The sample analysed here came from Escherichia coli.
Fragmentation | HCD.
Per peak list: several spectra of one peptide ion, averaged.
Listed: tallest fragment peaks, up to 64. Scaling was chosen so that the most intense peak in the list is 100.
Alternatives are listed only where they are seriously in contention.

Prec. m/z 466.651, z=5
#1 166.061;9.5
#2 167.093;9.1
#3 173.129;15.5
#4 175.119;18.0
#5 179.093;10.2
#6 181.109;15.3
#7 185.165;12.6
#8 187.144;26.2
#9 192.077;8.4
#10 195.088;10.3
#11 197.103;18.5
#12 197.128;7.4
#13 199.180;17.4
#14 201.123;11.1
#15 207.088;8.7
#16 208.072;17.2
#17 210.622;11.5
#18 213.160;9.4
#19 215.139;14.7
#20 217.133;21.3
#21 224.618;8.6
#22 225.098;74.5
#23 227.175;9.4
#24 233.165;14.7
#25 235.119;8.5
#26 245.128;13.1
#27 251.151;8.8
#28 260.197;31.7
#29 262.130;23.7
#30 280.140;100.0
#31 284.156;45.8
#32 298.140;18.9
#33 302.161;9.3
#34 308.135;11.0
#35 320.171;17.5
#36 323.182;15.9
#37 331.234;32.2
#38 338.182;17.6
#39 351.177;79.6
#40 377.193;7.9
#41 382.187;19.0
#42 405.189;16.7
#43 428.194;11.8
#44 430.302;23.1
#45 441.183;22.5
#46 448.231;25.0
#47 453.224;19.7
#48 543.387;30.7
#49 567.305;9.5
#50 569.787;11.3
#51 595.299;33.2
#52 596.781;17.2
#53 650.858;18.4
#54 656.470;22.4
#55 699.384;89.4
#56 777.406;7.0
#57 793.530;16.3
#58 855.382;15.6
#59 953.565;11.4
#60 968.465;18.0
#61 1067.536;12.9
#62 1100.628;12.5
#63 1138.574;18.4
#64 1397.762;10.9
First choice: AAHAPFISHPAEFC[Carbamidomethyl]HLLVALK
Est. probability: 0.99
PTMs: carbamidomethylation on C14 | Molecular formula: C109H165N29O26S | Matched intensity: 69% | Bonds covered: 14 of 20 | Protein's organism: Escherichia coli | Residues the ladder does not order: A1-H3, I7-H9, A11-E12, L20-K21
Ion assignments: 173.129 -> int. IS-CO | 185.165 -> int. LV-CO | 197.103 -> int. SH-CO | 199.180 -> int. LL-CO | 201.123 -> int. IS | 207.088 -> int. SH-H2O | 213.160 -> int. LV | 217.133 -> int. PF-CO | 224.618 -> b5²⁺ | 225.098 -> int. SH | 227.175 -> int. LL | 235.119 -> int. HP | 245.128 -> int. PF | 251.151 -> int. HL | 260.197 -> y2 | 262.130 -> b3-H2O | 280.140 -> b3 | 298.140 -> int. PAE | 320.171 -> int. ISH-H2O | 323.182 -> a4 | 331.234 -> y3 | 338.182 -> int. ISH | 351.177 -> b4 | 377.193 -> int. AHAP | 430.302 -> y4 | 448.231 -> b5 | 453.224 -> int. HAPF | 543.387 -> y5 | 567.305 -> a6 | 595.299 -> b6 | 650.858 -> y11²⁺ | 656.470 -> y6 | 699.384 -> y12²⁺ | 777.406 -> b8-H2O | 793.530 -> y7 | 953.565 -> y8 | 1100.628 -> y9 | 1397.762 -> y12